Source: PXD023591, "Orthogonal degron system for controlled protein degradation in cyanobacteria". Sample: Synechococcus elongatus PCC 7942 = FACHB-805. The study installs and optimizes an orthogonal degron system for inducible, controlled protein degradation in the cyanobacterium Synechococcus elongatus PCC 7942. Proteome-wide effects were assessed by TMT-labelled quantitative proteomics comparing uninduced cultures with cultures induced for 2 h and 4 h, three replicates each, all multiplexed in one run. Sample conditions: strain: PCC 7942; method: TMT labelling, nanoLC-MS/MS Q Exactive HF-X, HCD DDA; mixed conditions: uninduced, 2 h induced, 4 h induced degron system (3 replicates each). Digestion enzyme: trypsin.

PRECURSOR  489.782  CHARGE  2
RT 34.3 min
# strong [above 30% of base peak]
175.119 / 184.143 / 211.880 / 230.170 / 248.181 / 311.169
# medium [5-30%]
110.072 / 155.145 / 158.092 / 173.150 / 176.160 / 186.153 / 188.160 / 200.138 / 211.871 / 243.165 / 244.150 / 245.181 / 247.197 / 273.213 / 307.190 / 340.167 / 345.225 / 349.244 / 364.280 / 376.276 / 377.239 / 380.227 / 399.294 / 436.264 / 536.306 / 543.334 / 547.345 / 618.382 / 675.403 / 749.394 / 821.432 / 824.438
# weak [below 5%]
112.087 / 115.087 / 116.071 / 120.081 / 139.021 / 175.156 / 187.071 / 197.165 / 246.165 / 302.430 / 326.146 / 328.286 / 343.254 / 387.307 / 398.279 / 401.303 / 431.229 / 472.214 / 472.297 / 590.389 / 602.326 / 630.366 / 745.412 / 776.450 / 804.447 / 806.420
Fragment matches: 112.087 imm R-NH3, 120.081 imm F, 158.092 y1-NH3+, 175.119 y1+, 230.170 whole tag, 349.244 a1+, 377.239 b1+, 472.214 y5-NH3+, 547.345 b3+, 590.389 a4+, 602.326 y6+, 618.382 b4+, 675.403 b5+, 776.450 a6+, 804.447 b6+
ID: [TMT6plex]-FLGAGER (confidence 90%)
Mods: a TMT 6/10/11-plex tag on the N-terminus | Elemental formula: C41[13C]4H72N11[15N]O12 | Monoisotopic mass: 977.5497 Da | Backbone bonds with an ion: 5 of 6 | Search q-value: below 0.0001 | From protein: Signal recognition particle receptor FtsY (ftsY, Q31KB7) | Protein positions: 493-499 | Taxon: Synechococcus elongatus | Neutral mass: 977.549 Da